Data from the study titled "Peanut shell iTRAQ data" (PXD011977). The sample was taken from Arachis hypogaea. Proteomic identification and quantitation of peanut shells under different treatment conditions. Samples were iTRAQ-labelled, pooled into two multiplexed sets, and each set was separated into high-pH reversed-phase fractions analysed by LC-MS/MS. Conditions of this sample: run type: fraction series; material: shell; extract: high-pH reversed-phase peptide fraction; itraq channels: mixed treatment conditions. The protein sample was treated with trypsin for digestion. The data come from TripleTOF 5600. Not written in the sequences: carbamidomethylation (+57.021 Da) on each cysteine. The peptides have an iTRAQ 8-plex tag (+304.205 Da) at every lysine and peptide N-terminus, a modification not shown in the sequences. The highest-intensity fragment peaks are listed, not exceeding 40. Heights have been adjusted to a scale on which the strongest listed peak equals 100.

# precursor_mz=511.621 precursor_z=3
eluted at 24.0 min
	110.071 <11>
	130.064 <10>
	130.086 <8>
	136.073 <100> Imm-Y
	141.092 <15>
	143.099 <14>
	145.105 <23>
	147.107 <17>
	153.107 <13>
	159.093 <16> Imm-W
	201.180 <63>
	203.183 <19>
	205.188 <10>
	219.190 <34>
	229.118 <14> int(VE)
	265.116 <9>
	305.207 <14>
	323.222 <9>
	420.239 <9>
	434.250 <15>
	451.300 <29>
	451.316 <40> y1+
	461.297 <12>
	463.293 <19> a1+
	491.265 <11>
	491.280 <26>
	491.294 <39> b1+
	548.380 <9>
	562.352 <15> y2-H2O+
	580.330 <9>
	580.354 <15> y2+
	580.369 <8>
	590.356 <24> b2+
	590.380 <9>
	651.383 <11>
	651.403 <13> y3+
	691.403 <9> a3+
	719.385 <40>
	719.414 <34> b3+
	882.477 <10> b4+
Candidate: WVEYAEK
Reliability: 0.99
PTMs: only the fixed ones
Theoretical neutral mass: 1531.8496 Da
Explained intensity: 43%
Observed mass: 1531.841 Da
Order taken from the database: none